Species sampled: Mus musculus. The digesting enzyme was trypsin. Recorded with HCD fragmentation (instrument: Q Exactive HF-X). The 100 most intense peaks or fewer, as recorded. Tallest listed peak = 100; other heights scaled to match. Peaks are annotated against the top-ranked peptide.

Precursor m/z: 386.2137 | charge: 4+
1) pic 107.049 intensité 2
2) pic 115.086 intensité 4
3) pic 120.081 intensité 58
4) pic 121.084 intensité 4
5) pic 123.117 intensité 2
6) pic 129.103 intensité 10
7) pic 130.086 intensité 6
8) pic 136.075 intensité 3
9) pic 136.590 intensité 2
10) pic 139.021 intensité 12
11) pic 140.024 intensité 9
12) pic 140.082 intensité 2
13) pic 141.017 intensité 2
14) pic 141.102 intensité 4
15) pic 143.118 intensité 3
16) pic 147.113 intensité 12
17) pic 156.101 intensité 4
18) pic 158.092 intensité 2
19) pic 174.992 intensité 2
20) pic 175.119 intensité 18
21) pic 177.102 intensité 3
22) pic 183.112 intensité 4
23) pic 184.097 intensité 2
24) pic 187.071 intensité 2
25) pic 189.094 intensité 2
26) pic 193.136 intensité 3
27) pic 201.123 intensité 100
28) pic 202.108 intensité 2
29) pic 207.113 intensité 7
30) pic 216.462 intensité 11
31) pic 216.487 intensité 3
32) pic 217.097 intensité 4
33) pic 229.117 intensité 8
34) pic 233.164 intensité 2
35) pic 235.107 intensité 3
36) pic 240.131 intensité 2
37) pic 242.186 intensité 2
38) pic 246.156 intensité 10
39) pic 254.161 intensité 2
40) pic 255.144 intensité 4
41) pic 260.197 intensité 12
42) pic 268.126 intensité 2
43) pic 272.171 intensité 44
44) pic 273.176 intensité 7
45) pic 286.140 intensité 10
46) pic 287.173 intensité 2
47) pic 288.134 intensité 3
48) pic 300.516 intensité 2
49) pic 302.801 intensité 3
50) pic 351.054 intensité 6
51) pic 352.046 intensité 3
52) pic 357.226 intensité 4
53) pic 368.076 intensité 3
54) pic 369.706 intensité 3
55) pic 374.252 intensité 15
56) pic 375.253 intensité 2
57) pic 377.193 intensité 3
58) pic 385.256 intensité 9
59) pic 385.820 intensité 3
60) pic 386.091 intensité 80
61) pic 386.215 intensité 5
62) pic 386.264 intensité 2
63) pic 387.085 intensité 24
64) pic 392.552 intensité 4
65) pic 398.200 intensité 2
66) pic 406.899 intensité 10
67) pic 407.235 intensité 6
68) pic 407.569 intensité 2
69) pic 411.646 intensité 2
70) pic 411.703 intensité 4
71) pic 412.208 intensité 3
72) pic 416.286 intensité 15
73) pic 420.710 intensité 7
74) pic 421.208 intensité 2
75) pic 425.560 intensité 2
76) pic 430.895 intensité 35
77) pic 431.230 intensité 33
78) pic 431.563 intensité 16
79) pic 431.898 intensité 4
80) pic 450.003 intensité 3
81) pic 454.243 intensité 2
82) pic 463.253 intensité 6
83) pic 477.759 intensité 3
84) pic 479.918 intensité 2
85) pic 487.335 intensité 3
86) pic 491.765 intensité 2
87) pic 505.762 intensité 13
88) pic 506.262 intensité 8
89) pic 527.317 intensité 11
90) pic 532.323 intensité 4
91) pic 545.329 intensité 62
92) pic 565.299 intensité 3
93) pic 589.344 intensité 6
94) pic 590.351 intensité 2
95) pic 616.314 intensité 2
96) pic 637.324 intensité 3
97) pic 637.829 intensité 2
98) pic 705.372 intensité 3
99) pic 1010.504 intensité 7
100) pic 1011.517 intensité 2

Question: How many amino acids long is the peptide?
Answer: 14 amino acid residues.

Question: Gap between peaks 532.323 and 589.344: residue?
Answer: Difference 57.021, in line with glycine (G) (residue mass 57.021).

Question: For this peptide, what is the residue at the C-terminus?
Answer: Residue: arginine (R).

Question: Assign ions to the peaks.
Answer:
120.081,imm F
121.084,imm F isotope
136.590,y2++
158.092,y1-NH3+
175.119,y1+
207.113,a2+
217.097,b2-H2O+
235.107,b2+
254.161,y2-H2O+
255.144,y2-NH3+
272.171,y2+
273.176,y2+ isotope
288.134,b3-H2O+
377.193,b7++
386.215,precursor++++
411.703,b8-H2O++
412.208,b8-H2O++ isotope
420.710,b8++
421.208,b8++ isotope
505.762,b10++
506.262,b10++ isotope
532.323,y4+
589.344,y5+
590.351,y5+ isotope
1010.504,b10+

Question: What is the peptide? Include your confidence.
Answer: FSAPRHGSLGFLPR
Certainty: 99%
Also possible: nothing close

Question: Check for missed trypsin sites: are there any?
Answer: Count: 1. Location: after R5.

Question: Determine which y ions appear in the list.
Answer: y1, y2, y4 and y5.

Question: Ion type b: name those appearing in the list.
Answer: b2, b7, b8 and b10.